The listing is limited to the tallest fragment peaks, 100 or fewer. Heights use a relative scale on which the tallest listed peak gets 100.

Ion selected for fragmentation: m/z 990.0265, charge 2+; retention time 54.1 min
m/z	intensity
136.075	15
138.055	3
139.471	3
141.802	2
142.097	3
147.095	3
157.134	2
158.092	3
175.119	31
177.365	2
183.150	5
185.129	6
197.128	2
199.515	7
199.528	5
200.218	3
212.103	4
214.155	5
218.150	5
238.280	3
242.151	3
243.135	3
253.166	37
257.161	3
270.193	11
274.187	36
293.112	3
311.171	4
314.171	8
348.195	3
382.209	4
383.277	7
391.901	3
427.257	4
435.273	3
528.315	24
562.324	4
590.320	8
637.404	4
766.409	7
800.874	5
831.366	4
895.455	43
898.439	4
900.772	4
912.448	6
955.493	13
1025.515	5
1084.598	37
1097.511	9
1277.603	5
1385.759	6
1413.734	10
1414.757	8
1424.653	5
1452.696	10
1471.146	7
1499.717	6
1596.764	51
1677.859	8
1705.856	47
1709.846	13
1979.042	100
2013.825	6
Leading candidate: LRLPSTTLSDESIYEVR 99%
Modifications: none; Mass error: +0.7 ppm; Explained intensity: 67%; Order taken from the database: L1-R2, S5-L8, S9-D10, S12-E15
Identified fragments: 136.075 [immonium Y] | 158.092 [y1-NH3] | 175.119 [y1] | 253.166 [b2-NH3] | 257.161 [y2-NH3] | 270.193 [b2] | 274.187 [y2] | 293.112 [internal YE] | 383.277 [b3] | 766.409 [y6] | 895.455 [y7] | 1084.598 [b10] | 1097.511 [y9] | 1499.717 [y13] | 1596.764 [y14] | 1677.859 [a15] | 1705.856 [b15] | 1709.846 [y15] | 1979.042 [prec]
Likely co-fragmented peptide: ALEIYIHDLGPDDPNVAK, charge 2, m/z 990.51; its peaks: 185.129 [b2] | 218.150 [y2] | 314.171 [b3] | 427.257 [b4] | 528.315 [y5] | 590.320 [b5] | 912.448 [y9] | 955.493 [b8] | 1277.603 [y12] | 1452.696 [b13]

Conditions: The sample is from Schistosoma mansoni. Digestion: trypsin.